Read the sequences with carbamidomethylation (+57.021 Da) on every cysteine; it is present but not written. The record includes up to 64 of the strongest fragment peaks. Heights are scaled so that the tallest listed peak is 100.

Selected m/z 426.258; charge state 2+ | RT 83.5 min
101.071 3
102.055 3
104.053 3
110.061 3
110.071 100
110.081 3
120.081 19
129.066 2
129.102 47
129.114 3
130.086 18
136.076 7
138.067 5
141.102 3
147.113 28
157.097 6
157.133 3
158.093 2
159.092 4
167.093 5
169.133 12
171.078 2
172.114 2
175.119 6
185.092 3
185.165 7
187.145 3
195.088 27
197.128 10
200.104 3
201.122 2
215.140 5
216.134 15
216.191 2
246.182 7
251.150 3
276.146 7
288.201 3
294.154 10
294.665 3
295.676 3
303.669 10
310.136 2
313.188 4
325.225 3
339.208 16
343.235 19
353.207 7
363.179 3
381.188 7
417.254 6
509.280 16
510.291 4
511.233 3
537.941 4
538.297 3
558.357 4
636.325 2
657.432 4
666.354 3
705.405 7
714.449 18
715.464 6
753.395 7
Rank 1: HGVSKPVK - secure, 99%
Mods: none; Calculated mass: 850.5025 Da; Matched intensity: 72%; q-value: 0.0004
Fragment assignments:
y1	147.113
y2	246.182
y3	343.235
y5	558.357
y6	657.432
y7	714.449
b2	195.088
b3	294.154
b4	381.188
b5	509.280
b6^2	303.669
b7	705.405
b7^2	353.207
y1-H2O	129.102
y1-NH3	130.086
y3-H2O	325.225
b3-H2O	276.146
b4-H2O	363.179
b6-H2O^2	294.665
a2	167.093
precursor-H2O^2	417.254
internal GV	157.097
internal PV-CO	169.133
internal PV	197.128
internal SK	216.134
internal SKP	313.188
H immonium	110.071

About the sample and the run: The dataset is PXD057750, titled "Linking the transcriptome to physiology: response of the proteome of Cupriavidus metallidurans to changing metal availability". The sample material stems from Cupriavidus metallidurans CH34. Conditions of this sample: medium: Tris-buffered mineral salt medium with sodium gluconate. The enzyme used for digestion was trypsin. MS instrument: Orbitrap Exploris 480 | fragmentation: HCD.